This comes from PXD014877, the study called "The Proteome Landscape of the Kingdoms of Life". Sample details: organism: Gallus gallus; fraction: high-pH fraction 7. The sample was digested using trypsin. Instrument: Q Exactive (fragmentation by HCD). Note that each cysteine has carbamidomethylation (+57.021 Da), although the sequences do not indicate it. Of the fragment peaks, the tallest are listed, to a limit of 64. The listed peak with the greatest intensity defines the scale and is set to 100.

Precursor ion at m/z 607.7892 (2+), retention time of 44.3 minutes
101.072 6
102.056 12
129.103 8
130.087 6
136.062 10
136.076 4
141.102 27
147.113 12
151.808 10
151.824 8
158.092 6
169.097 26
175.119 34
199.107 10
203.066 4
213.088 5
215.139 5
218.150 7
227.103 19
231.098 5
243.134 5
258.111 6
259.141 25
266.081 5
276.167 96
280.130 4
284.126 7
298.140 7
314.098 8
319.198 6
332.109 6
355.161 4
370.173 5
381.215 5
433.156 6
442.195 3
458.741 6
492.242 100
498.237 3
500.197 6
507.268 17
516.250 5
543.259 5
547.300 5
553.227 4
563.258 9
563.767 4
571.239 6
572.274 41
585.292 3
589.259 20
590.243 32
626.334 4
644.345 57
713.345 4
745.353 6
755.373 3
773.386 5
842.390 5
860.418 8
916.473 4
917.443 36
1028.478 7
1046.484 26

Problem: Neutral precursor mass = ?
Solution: The m/z less the proton mass (1.00728), all multiplied by 2, is 1213.564 Da.

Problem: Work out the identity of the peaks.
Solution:
102.056 imm E
129.103 y(1)-18
130.087 y(1)-17
141.102 a(2)
147.113 y(1)
169.097 b(2)
218.150 y(2)
280.130 b(3)-18
284.126 int PEG
298.140 b(3)
319.198 y(3)
355.161 b(4)
442.195 b(5)
498.237 int PPMTA
500.197 int PEGSE
553.227 b(6)-18
571.239 b(6)
572.274 y(11)(2+)
626.334 y(6)-18
644.345 y(6)
755.373 y(7)-18
773.386 y(7)
860.418 y(8)
917.443 y(9)
1028.478 y(10)-18
1046.484 y(10)

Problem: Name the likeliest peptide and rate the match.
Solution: APEGSEPPMTAK
Probability correct: 99%
Other contenders: none found

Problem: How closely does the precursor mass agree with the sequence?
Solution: Error in ppm: -0.9 (calculated m/z 607.7897).

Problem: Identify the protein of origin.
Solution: Mitochondrial ribosomal protein L41 (MRPL41, A0A3Q2UGE4, Gallus gallus), residues 76 to 87.

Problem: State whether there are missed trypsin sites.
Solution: The peptide contains none.

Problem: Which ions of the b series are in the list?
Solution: b2, b3, b4, b5 and b6.